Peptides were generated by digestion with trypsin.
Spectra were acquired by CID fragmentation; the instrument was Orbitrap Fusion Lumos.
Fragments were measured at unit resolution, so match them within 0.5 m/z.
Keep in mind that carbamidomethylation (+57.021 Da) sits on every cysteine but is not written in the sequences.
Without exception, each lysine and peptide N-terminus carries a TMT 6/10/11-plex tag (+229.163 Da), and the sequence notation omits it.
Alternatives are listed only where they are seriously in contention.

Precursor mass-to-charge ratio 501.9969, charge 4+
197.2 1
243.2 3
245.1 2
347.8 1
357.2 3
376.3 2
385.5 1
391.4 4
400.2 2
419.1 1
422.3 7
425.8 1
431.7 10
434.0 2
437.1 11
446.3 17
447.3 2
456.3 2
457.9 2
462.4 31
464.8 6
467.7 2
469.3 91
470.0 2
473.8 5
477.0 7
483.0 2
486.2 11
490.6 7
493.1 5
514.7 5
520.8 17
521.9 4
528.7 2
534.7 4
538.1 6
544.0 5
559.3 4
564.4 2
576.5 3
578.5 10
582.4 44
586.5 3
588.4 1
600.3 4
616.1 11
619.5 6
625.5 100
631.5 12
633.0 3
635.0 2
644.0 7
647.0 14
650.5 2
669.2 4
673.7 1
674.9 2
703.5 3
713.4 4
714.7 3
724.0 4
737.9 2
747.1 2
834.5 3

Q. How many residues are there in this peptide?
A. Length: 15 residues.

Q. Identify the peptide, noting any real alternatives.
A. TDLCDHALHISHDEL (prob. 99%)

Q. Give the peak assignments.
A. 243.2 (y2-H2O), 431.7 (b9^3+), 446.3 (b2), 447.3 (b2 isotope), 469.3 (b10^3+), 486.2 (b6^2+), 520.8 (y13^3+), 559.3 (b3), 578.5 (b8^2+), 582.4 (b13^3+), 586.5 (y10^2+), 600.3 (y5), 625.5 (b14^3+), 644.0 (y11^2+), 647.0 (b9^2+), 703.5 (b10^2+), 713.4 (y6), 724.0 (y12^2+), 747.1 (b11^2+), 834.5 (b5)

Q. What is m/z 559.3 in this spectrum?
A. The peak at m/z 559.3 comes from b3, that is, the first 3 residues (TDL), charge 1+.